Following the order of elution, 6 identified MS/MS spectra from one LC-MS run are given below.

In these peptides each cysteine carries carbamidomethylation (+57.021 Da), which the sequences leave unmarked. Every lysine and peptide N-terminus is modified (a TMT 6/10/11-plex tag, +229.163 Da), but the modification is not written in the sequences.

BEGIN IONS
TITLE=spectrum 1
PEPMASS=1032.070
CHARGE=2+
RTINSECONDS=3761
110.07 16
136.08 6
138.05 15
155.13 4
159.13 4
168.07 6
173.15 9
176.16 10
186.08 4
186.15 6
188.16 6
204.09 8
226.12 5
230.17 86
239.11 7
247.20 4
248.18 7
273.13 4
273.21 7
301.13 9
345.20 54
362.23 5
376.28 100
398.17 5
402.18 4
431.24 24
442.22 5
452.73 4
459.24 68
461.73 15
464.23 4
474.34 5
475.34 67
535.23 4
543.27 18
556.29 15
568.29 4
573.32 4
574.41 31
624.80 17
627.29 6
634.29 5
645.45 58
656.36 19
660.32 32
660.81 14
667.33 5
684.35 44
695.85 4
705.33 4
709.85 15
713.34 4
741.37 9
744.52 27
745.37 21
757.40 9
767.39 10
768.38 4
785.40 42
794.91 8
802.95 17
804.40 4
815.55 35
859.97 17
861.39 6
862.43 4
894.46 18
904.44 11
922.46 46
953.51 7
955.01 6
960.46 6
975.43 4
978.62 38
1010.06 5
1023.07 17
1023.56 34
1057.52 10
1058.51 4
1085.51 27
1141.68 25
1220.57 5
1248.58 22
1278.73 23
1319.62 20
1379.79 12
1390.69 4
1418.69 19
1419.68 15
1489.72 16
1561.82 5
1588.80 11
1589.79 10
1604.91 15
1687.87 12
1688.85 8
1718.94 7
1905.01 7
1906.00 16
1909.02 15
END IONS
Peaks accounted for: 376.28 y1 +K, 475.34 y2 +V, 574.41 y3 +V, 645.45 y4 +A, 744.52 y5 +V, 815.55 y6 +A, 978.62 y7 +Y, 1141.68 y8 +Y, 1278.73 y9 +H, 1379.79 y10 +T, 1604.91 y12 +PQ, 802.95 y12++, 1718.94 y13 +N, 859.97 y13++, 345.20 b1 +D, 459.24 b2 +N, 556.29 b3 +P, 684.35 b4 +Q, 785.40 b5 +T, 922.46 b6 +H, 1085.51 b7 +Y, 543.27 b7++, 1248.58 b8 +Y, 624.80 b8++, 1319.62 b9 +A, 660.32 b9++, 1418.69 b10 +V, 709.85 b10++, 1489.72 b11 +A, 745.37 b11++, 1588.80 b12 +V, 794.91 b12++, 1687.87 b13 +V, 442.22 b2-NH3, 667.33 b4-NH3, 767.39 b5-H2O, 768.38 b5-NH3, 904.44 b6-H2O, 431.24 a2, 656.36 a4, 757.40 a5, 894.46 a6, 1057.52 a7, 1390.69 a10, 1023.07 prec-H2O++, 1023.56 prec-NH3++, 226.12 internal PQ, 239.11 internal TH, 273.13 internal HY-CO, 301.13 internal HY, 398.17 internal YYA, 402.18 internal THY, 535.23 internal HYYA, 627.29 internal PQTHY, 110.07 imm(H), 136.08 imm(Y), 230.17 intact tag
Sequence: DNPQTHYYAVAVVK
Match confidence: very high
Alternative assignments: n/a

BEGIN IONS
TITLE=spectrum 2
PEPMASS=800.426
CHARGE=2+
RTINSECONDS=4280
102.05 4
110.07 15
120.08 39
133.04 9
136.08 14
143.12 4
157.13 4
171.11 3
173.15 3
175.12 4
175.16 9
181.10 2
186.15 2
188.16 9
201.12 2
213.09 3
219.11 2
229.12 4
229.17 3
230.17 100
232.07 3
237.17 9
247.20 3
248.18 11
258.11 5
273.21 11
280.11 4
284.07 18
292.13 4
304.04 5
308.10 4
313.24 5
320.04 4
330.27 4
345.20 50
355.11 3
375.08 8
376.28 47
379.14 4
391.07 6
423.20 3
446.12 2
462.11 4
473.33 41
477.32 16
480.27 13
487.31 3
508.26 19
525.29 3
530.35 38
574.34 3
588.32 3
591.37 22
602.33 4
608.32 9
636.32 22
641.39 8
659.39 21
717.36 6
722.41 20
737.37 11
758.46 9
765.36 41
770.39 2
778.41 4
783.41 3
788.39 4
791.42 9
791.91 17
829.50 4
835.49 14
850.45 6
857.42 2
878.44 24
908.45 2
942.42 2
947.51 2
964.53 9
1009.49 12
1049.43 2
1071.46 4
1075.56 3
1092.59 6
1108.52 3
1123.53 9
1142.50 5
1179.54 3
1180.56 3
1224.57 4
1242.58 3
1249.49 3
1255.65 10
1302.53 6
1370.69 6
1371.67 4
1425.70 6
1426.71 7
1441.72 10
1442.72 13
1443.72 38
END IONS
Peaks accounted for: 376.28 y1 +K, 477.32 y2 +T, 591.37 y3 +N, 722.41 y4 +M, 835.49 y5 +L, 964.53 y6 +E, 1092.59 y7 +Q, 1255.65 y8 +Y, 345.20 b1 +D, 508.26 b2 +Y, 636.32 b3 +Q, 765.36 b4 +E, 878.44 b5 +L, 1009.49 b6 +M, 1123.53 b7 +N, 1224.57 b8 +T, 574.34 y3-NH3, 947.51 y6-NH3, 1075.56 y7-NH3, 480.27 a2, 608.32 a3, 737.37 a4, 850.45 a5, 791.42 prec-H2O++, 791.91 prec-NH3++, 102.05 imm(E), 136.08 imm(Y), 230.17 intact tag
Sequence: DYQELMNTK
Match confidence: very high
Alternative assignments: n/a

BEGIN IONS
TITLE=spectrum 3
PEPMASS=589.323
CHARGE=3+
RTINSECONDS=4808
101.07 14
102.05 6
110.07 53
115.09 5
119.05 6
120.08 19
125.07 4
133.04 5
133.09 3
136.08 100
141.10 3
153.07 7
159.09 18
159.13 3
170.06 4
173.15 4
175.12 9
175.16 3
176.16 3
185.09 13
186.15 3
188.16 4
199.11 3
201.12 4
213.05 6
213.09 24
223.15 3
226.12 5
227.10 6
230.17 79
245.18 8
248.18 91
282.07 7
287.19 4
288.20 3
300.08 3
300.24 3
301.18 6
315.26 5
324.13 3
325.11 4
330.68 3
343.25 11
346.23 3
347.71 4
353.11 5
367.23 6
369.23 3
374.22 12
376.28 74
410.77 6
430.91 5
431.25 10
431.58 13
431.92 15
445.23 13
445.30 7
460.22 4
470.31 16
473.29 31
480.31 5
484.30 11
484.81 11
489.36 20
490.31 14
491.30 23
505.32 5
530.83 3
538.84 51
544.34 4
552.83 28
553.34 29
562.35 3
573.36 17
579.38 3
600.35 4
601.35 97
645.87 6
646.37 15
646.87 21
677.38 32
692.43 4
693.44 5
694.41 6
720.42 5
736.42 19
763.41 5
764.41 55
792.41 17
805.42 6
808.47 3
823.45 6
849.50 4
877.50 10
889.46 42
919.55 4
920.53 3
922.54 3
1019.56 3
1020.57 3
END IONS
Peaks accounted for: 376.28 y1 +K, 491.30 y2 +D, 677.38 y3 +W, 792.41 y4 +D, 889.46 y5 +P, 445.23 y5++, 287.19 b1 +G, 374.22 b2 +S, 601.35 b4 +VQ, 764.41 b5 +Y, 877.50 b6 +L, 330.68 y3-NH3++, 346.23 a2, 445.30 a3, 573.36 a4, 736.42 a5, 849.50 a6, 101.07 imm(Q), 136.08 imm(Y), 159.09 imm(W), 230.17 intact tag
Sequence: GSVQYLPDWDK
Match confidence: very high
Alternative assignments: n/a

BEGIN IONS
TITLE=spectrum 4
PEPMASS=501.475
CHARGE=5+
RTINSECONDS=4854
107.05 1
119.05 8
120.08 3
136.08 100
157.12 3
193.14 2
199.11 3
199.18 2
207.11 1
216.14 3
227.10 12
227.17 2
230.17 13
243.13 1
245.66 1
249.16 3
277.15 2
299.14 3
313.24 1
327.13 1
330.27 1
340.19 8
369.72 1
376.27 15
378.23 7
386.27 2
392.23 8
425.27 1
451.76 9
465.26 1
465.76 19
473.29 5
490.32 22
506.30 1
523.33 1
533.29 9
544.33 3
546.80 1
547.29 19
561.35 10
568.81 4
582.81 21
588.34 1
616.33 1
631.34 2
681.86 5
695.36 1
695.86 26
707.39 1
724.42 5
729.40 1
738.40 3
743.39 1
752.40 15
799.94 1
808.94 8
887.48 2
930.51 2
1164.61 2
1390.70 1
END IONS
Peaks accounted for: 376.27 y1 +K, 490.32 y2 +N, 245.66 y2++, 561.35 y3 +A, 724.42 y4 +Y, 887.48 y5 +Y, 386.27 b1 +R, 523.33 b2 +H, 392.23 b4++ +PY, 930.51 b5 +F, 465.76 b5++, 547.29 b6++ +Y, 1164.61 b7 +A, 582.81 b7++, 631.34 b8++ +P, 1390.70 b9 +E, 695.86 b9++, 752.40 b10++ +L, 808.94 b11++ +L, 473.29 y2-NH3, 544.33 y3-NH3, 707.39 y4-NH3, 506.30 b2-NH3, 743.39 b10-H2O++, 199.11 internal PE-CO, 199.18 internal LL-CO, 227.10 internal PE, 227.17 internal LL, 243.13 internal EL, 249.16 internal LY-CO, 277.15 internal LY, 299.14 internal YY-CO, 327.13 internal YY, 340.19 internal PEL, 616.33 internal PELLY, 120.08 imm(F), 136.08 imm(Y), 230.17 intact tag
Sequence: RHPYFYAPELLYYANK
Match confidence: very high
Alternative assignments: n/a

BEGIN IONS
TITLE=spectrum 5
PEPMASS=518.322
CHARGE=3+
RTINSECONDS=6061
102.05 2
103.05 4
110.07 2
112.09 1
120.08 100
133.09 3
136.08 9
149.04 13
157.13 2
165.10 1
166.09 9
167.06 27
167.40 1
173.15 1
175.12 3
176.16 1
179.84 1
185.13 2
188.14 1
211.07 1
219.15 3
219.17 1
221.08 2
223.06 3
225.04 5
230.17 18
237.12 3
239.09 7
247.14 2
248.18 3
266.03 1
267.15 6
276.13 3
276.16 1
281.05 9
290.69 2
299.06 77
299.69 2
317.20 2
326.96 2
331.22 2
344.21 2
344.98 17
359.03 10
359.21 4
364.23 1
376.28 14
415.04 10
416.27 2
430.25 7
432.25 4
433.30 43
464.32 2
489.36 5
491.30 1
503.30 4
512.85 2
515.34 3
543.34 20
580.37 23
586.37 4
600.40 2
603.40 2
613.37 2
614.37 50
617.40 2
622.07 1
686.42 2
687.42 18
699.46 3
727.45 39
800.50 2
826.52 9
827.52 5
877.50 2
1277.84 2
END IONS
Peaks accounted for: 376.28 y1 +K, 433.30 y2 +G, 580.37 y3 +F, 290.69 y3++, 359.21 b1 +E, 430.25 b2 +A, 543.34 b3 +L, 614.37 b4 +A, 727.45 b5 +I, 826.52 b6 +V, 416.27 y2-NH3, 331.22 a1, 515.34 a3, 586.37 a4, 699.46 a5, 157.13 internal AL-CO, 185.13 internal AL, 219.15 internal VF-CO, 247.14 internal VF, 102.05 imm(E), 120.08 imm(F), 230.17 intact tag
Sequence: EALAIVFFGK
Match confidence: very high
Alternative assignments: n/a

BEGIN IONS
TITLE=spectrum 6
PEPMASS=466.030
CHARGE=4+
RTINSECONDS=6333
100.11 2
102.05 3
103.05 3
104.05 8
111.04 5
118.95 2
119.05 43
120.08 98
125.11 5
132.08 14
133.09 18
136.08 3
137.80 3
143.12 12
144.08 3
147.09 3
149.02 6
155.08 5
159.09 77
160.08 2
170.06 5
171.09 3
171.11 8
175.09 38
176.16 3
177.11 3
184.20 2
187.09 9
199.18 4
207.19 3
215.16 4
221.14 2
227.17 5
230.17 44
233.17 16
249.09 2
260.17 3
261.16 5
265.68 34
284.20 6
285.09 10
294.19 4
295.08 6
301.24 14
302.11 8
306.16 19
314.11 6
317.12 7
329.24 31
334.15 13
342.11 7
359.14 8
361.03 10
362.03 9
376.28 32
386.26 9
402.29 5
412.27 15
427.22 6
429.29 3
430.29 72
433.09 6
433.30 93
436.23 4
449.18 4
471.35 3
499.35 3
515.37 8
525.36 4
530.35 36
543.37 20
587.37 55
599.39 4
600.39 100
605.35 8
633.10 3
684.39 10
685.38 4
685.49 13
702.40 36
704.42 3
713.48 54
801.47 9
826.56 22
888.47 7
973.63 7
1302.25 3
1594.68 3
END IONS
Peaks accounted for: 376.28 y1 +K, 433.30 y2 +G, 530.35 y3 +P, 265.68 y3++, 587.37 y4 +G, 294.19 y4++, 702.40 y5 +D, 329.24 b1 +V, 430.29 b2 +T, 543.37 b3 +I, 600.39 b4 +G, 713.48 b5 +L, 826.56 b6 +L, 973.63 b7 +F, 684.39 y5-H2O, 436.23 y6-NH3++, 412.27 b2-H2O, 525.36 b3-H2O, 301.24 a1, 402.29 a2, 515.37 a3, 685.49 a5, 143.12 internal IG-CO, 155.08 internal GP, 171.11 internal IG, 199.18 internal LL-CO, 227.17 internal LL, 233.17 internal LF-CO, 261.16 internal LF, 284.20 internal IGL, 302.11 internal WD, 306.16 internal FW-CO, 334.15 internal FW, 359.14 internal WDG, 449.18 internal FWD, 120.08 imm(F), 159.09 imm(W), 230.17 intact tag
Sequence: VTIGLLFWDGPGK
Match confidence: very high
Alternative assignments: n/a

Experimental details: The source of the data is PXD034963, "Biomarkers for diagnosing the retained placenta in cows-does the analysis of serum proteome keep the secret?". Sample from Bos taurus. Serum proteins (35 µg) reduced with DTT, alkylated with iodoacetamide, acetone-precipitated, trypsin-digested, TMT sixplex labelled with pooled internal standard; nanoLC on C18 50 cm column, 120 min gradient, Q Exactive DDA. Recorded for this sample: material: serum; time: 12-24 h after calving; mixed groups: retained placenta and physiologic puerperium samples plus pooled internal standard. Peptides were produced with trypsin as the protease. The instrument was Q Exactive.